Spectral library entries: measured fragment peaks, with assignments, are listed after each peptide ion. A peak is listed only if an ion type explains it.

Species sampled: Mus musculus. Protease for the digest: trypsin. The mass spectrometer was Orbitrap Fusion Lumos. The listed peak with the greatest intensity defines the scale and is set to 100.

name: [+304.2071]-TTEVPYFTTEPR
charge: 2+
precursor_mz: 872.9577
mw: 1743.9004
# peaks
120.080 ... 6% (imm. F)
136.075 ... 9% (imm. Y)
158.092 ... 11% (y1-NH3)
175.118 ... 22% (y1)
231.096 ... 6% (int TE)
233.128 ... 10% (int PY-CO)
255.144 ... 28% (y2-NH3)
261.123 ... 19% (int PY)
272.171 ... 100% (y2)
305.214 ... 19% (tag ion)
401.212 ... 6% (y3)
406.261 ... 15% (b1)
408.191 ... 17% (int PYF)
509.237 ... 7% (int PYFT)
608.354 ... 7% (a3)
636.351 ... 45% (b3)
735.419 ... 35% (b4)
995.532 ... 8% (b6)
1010.492 ... 22% (y8)
1109.558 ... 21% (y9)
1339.646 ... 8% (y11)
//
Assignment confidence: 99%

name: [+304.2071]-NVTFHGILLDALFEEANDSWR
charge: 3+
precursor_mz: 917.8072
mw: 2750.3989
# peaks
110.071 ... 25% (imm. H)
120.080 ... 11% (imm. F)
158.092 ... 3% (y1-NH3)
159.091 ... 4% (imm. W)
175.118 ... 12% (y1)
195.087 ... 7% (int HG)
300.154 ... 3% (int LDA)
305.213 ... 4% (tag ion)
342.155 ... 3% (int FHG)
419.256 ... 6% (b1)
448.229 ... 22% (y3)
518.324 ... 8% (b2)
601.361 ... 12% (b3-H2O)
619.372 ... 21% (b3)
738.445 ... 8% (a4)
748.334 ... 10% (y6)
748.429 ... 8% (b4-H2O)
766.440 ... 43% (b4)
875.503 ... 10% (a5)
877.376 ... 10% (y7)
903.498 ... 34% (b5)
932.523 ... 5% (a6)
942.509 ... 3% (b6-H2O)
960.519 ... 100% (b6)
1006.420 ... 8% (y8)
1045.609 ... 21% (a7)
1073.603 ... 21% (b7)
1153.486 ... 19% (y9)
1186.687 ... 13% (b8)
1266.570 ... 9% (y10)
1337.606 ... 19% (y11)
1414.797 ... 20% (b10)
1435.609 ... 2% (y12-NH3)
1452.633 ... 15% (y12)
1485.832 ... 6% (b11)
1565.718 ... 12% (y13)
1678.799 ... 9% (y14)
//
Assignment confidence: 99%

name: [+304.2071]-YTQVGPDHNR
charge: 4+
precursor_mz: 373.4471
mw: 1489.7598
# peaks
110.071 ... 100% (imm. H)
112.087 ... 16% (imm. R-NH3)
136.075 ... 90% (imm. Y)
158.092 ... 25% (y1-NH3)
175.119 ... 80% (y1)
213.614 ... 6% (y3++)
272.135 ... 9% (y2-NH3)
289.161 ... 10% (y2)
305.214 ... 60% (tag ion)
348.162 ... 6% (y6++)
409.194 ... 8% (y3-NH3)
426.220 ... 36% (y3)
541.247 ... 20% (y4)
695.320 ... 11% (y6)
//
Assignment confidence: 98%

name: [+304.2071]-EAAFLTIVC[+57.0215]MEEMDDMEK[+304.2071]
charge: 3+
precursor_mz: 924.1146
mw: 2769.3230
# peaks
120.080 ... 87% (imm. F)
197.128 ... 17% (int LT-H2O)
215.138 ... 8% (int LT)
259.090 ... 10% (int EE)
261.090 ... 8% (int ME)
292.078 ... 9% (int C[+57.0215]M)
305.214 ... 39% (tag ion)
362.204 ... 8% (int FLT)
421.120 ... 8% (int C[+57.0215]ME)
434.256 ... 13% (b1)
451.319 ... 81% (y1)
505.292 ... 12% (b2)
576.330 ... 52% (b3)
580.361 ... 15% (y2)
695.403 ... 10% (a4)
711.400 ... 16% (y3)
723.398 ... 96% (b4)
836.482 ... 35% (b5)
919.519 ... 100% (b6-H2O)
937.529 ... 58% (b6)
941.455 ... 18% (y5)
1032.604 ... 28% (b7-H2O)
//
Assignment confidence: 99%

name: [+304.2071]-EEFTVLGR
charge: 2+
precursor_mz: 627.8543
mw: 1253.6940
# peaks
120.080 ... 7% (imm. F)
158.092 ... 6% (y1-NH3)
175.118 ... 24% (y1)
215.113 ... 6% (y2-NH3)
305.214 ... 81% (tag ion)
328.197 ... 6% (y3-NH3)
406.261 ... 12% (a1)
434.256 ... 100% (b1)
563.298 ... 9% (b2)
692.407 ... 13% (y6)
710.366 ... 10% (b3)
793.403 ... 9% (b4-H2O)
811.413 ... 16% (b4)
821.448 ... 12% (y7)
//
Assignment confidence: 99%